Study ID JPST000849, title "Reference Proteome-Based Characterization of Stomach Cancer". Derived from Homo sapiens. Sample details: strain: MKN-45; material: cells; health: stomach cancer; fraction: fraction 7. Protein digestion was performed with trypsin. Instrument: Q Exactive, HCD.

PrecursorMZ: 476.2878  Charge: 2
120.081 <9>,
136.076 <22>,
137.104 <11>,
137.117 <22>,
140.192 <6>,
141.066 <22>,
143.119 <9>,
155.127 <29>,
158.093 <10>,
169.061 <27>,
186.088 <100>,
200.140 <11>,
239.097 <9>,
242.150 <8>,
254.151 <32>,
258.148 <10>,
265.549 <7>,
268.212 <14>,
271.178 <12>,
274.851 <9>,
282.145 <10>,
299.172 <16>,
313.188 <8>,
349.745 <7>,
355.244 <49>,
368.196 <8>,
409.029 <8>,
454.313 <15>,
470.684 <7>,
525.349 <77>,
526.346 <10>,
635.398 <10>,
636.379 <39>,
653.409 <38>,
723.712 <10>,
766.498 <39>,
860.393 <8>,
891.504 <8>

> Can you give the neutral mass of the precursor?
The m/z less the proton mass (1.00728), all multiplied by 2, is 950.561 Da.

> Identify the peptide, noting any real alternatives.
ANIQAVSLK[Label:13C(6)15N(2)]
Conf.: 0.99

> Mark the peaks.
137.117 [y1-18] | 155.127 [y1] | 158.093 [a2] | 169.061 [b2-17] | 186.088 [b2] | 242.150 [int. IQ] | 258.148 [int. AVS] | 268.212 [y2] | 271.178 [a3] | 282.145 [b3-17] | 299.172 [b3] | 313.188 [int. IQA] | 355.244 [y3] | 454.313 [y4] | 525.349 [y5] | 635.398 [y6-18] | 636.379 [y6-17] | 653.409 [y6] | 766.498 [y7]

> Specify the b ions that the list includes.
b2 and b3.

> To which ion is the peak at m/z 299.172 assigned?
m/z: 299.172 | Ion: b3 | Description: the first 3 residues (ANI), charge 1+